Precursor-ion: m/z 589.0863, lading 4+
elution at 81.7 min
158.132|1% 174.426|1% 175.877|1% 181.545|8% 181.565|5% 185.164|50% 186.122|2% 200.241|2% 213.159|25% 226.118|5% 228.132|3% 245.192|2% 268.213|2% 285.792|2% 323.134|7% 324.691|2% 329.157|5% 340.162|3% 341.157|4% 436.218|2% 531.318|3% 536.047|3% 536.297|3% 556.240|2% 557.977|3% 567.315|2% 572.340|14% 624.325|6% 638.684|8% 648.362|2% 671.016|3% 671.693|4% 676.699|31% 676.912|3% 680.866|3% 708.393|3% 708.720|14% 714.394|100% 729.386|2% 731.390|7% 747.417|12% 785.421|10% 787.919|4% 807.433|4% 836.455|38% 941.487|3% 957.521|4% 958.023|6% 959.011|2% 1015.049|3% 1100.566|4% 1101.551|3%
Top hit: LVINGK(+57.02)PITIFQERDPTNIK
P(correct): 70%
Runners-up: anything else (prob. 30%)
Precursor neutral mass: 2352.316 Da
Assignments: y5 at 572.340, y9 at 1100.566, y10^2+ at 624.325, y11^2+ at 680.866, y12^2+ at 731.390, y13^2+ at 787.919, y14^2+ at 836.455, y14^3+ at 557.977, y16^2+ at 957.521, y16^3+ at 638.684, y17^3+ at 676.699, y18^3+ at 714.394, y18^4+ at 536.047, y19^3+ at 747.417, b2 at 213.159, a2 at 185.164, internal IN at 228.132, y18^4+ iso1 at 536.297, y16^2+ iso1 at 958.023

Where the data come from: Sample organism: Mus musculus. For digestion, trypsin was used. Data were collected with HCD fragmentation on LTQ Orbitrap Elite.